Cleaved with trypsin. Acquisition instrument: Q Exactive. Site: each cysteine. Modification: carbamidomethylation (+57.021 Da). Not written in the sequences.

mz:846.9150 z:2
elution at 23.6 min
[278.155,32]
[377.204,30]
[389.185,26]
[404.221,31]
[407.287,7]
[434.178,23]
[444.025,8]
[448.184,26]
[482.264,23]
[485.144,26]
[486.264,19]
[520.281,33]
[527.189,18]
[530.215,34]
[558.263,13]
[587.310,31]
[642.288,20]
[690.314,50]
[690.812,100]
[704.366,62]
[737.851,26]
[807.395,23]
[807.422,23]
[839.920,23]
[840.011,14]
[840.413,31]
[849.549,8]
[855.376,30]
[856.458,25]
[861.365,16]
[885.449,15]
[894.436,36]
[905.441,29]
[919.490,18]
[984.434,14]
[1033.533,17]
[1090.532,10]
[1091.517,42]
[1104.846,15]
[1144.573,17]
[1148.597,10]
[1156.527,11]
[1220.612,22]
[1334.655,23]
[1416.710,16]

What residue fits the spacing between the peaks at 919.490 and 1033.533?
Between the peaks lies a gap of 114.043, matching asparagine (N), for which the residue mass is 114.043.

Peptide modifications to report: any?
Nope.

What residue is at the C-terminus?
Lysine [K].

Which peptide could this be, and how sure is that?
1. TVICGENSKPSLEMK (99%)

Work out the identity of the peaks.
y2 = 278.155, y4 = 520.281, y6 = 704.366, y8 = 919.490, y9 = 1033.533, y12^2+ = 690.314, b8 = 861.365, y3-H2O = 389.185, y10-H2O = 1144.573, y13-H2O^2+ = 737.851, b6-H2O = 642.288, b11-NH3 = 1156.527

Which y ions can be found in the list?
y2, y4, y6, y8, y9 and y12.

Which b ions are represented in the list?
b8.